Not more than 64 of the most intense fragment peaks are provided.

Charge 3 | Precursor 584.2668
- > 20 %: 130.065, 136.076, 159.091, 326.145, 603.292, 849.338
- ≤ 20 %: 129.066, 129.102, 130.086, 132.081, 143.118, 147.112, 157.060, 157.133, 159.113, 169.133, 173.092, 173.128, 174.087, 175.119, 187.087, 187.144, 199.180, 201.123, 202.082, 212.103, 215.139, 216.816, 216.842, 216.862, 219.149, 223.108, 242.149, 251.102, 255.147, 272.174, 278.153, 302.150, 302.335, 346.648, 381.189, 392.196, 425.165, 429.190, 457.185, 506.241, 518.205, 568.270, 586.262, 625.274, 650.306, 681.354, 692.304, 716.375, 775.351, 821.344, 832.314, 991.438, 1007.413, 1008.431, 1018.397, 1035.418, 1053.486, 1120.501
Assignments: 147.112 y_1 +K, 278.153 y_2 +M, 392.196 y_3 +N, 506.241 y_4 +N, 603.292 y_5 +P, 302.150 y_5^2+, 716.375 y_6 +I, 1053.486 y_8 +E(na)W, 650.306 y_10^2+ +FV, 202.082 b_2 +NS, 849.338 b_7, 1035.418 b_8 +W, 129.102 y_1-H2O, 130.086 y_1-NH3, 586.262 y_5-NH3, 832.314 b_7-NH3, 1018.397 b_8-NH3, 174.087 a_2, 821.344 a_7, 212.103 int(PN), 223.108 int(SY-CO), 251.102 int(SY), 326.145 int(PNN), 457.185 int(PNNM), 136.076 imm(Y), 159.091 imm(W)
Peptide call: NSSYFVEWIPNNMK plus a sodium ion in place of a proton (+21.982 Da), site not determined
Confidence: fairly high, 90%
Protein match: Tubulin beta chain (QR46_4886, A0A132NM57)
Protein's organism: Giardia duodenalis
Precursor neutral mass: 1749.779 Da

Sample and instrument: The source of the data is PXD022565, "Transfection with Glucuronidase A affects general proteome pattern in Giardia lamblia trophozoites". The analysed material came from Giardia duodenalis assemblage B. Recorded for this sample: strain: WBC6; material: trophozoites; genotype: wild type (untransfected); medium: modified TYI-S-33. Digestion: trypsin. Spectra were recorded on Q Exactive HF using HCD fragmentation.